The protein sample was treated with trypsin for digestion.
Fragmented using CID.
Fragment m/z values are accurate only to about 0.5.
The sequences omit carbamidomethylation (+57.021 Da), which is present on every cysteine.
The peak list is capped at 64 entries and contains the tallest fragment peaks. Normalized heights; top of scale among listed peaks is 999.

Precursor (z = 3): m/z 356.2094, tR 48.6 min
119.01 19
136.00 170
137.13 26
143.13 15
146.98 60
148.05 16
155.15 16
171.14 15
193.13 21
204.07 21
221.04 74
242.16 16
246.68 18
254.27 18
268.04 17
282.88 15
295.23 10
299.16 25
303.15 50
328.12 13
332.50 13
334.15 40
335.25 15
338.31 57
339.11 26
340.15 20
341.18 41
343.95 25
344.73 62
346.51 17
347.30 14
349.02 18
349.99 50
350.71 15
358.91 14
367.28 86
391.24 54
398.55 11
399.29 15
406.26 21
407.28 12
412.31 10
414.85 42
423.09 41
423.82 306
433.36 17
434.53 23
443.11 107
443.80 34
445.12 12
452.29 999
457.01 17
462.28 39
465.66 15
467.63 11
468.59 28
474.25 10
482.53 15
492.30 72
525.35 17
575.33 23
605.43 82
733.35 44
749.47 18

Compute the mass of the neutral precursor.
In daltons, 1065.606, from (m/z − 1.00728) × 3.

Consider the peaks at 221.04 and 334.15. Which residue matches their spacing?
The step is 113.11; leucine or isoleucine (L/I) has residue mass 113.08 and matches it.

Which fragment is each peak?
[(452.29, "y(8)^2+"), (423.82, "y(7)^2+"), (136.00, "Imm-Y"), (443.11, "y(8)-H2O^2+"), (367.28, "y(6)^2+"), (605.43, "y(5)"), (221.04, "b(2)"), (492.30, "y(4)"), (391.24, "y(3)"), (303.15, "y(5)^2+"), (733.35, "y(6)"), (334.15, "b(3)"), (462.28, "b(4)"), (575.33, "b(5)"), (193.13, "a(2)")]

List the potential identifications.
{"YGIQLTHVK[Label:13C(6)15N(2)]": 0.99}

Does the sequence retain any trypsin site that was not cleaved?
No missed cleavages.